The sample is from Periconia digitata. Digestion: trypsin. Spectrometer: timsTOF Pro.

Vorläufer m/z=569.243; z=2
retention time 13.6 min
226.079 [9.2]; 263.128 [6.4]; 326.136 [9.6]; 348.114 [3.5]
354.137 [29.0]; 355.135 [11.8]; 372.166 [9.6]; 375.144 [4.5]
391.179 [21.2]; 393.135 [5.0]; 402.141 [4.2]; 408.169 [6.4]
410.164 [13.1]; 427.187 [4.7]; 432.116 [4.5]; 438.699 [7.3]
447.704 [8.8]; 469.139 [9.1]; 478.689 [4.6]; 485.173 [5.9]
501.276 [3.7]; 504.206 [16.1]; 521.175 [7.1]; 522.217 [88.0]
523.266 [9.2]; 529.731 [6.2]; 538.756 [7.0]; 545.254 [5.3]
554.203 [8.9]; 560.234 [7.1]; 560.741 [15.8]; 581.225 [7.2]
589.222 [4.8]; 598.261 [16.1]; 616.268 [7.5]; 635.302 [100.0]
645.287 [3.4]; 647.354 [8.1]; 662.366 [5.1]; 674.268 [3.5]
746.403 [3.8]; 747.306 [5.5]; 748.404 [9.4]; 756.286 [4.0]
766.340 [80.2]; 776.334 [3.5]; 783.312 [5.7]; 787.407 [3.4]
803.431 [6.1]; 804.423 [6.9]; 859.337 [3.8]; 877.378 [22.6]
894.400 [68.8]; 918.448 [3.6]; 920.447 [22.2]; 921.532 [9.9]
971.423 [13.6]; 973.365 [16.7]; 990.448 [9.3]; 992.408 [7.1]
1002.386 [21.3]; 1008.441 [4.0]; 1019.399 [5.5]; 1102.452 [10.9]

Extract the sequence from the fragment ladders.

Converting the precursor at m/z 569.243 (2+) to neutral mass gives 1136.471 Da.

Reading the y ions from the C-terminus, with water plus a proton (19.018) as the start:
y ion 391.179: +372.161 = a mass that would fit W + W
y ion 522.217: +131.038 = M
y ion 635.302: +113.085 = L/I
y ion 766.340: +131.038 = M
y ion 894.400: +128.060 = Q
y ion 1008.441: +114.041 = N
Interval from the last y ion to the full peptide (MH+): 129.04 = E

The b series goes from the N-terminus, and its starting value is a proton (1.007):
b ion 616.268: +615.261 = a stretch of undetermined residues
b ion 747.306: +131.038 = M
Remainder from the last b ion to MH+ minus water: 372.16 = a mass that would fit W + W

Result: ENQMLM(372.161 Da), incomplete where a mass is shown. Leu and Ile weigh the same, so both are written L.

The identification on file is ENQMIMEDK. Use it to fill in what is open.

EDK weighs 372.164, for the gap of 372.161.
The whole peptide comes to 1136.484 Da, against 1136.471 measured.

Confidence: very high, 99%
Annotation:
mz,ion
391.179,y_3
522.217,y_4
635.302,y_5
766.340,y_6
894.400,y_7
447.704,y_7^2+
1008.441,y_8
616.268,b_5
747.306,b_6
504.206,y_4-H2O
877.378,y_7-NH3
438.699,y_7-H2O^2+
226.079,b_2-H2O
354.137,b_3-H2O
485.173,b_4-H2O
598.261,b_5-H2O
973.365,b_8-H2O
560.234,parent-H2O^2+